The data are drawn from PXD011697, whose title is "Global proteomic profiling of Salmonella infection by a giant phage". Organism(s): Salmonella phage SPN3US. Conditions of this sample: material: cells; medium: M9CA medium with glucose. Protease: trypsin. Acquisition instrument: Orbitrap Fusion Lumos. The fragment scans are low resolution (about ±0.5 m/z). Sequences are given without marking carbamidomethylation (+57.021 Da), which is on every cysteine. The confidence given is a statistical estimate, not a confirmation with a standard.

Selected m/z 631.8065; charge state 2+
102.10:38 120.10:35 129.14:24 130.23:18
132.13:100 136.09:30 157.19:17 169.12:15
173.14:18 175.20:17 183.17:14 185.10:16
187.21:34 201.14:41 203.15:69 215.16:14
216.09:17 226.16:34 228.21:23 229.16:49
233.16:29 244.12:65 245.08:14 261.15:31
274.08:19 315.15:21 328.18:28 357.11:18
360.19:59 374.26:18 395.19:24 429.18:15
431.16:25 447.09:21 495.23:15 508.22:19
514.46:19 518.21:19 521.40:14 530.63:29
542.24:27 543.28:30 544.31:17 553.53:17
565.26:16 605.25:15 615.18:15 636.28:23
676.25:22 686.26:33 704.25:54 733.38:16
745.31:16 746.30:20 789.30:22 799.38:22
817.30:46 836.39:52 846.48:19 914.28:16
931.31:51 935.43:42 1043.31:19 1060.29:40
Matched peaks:
132.13,y1 +L
203.15,y2 +A
745.31,y6
169.12,b2 +AP
431.16,b4 +FD
518.21,b5 +S
704.25,b6 +W
817.30,b7 +L
931.31,b8 +N
1060.29,b9 +E
185.10,y2-18
429.18,y4-17
542.24,y5-17
686.26,b6-18
799.38,b7-18
914.28,b8-17
1043.31,b9-17
120.10,F immonium
Sequence: APFDSWLNEAL, probability 99%
Calculated monoisotopic mass: 1261.5979 Da
Error: +0.4 ppm
Share of listed intensity explained: 35%
Backbone bonds with an ion: 8 of 10
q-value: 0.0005
Observed mass: 1261.598 Da
Order not fixed by the main ion series: A1-P2, F3-D4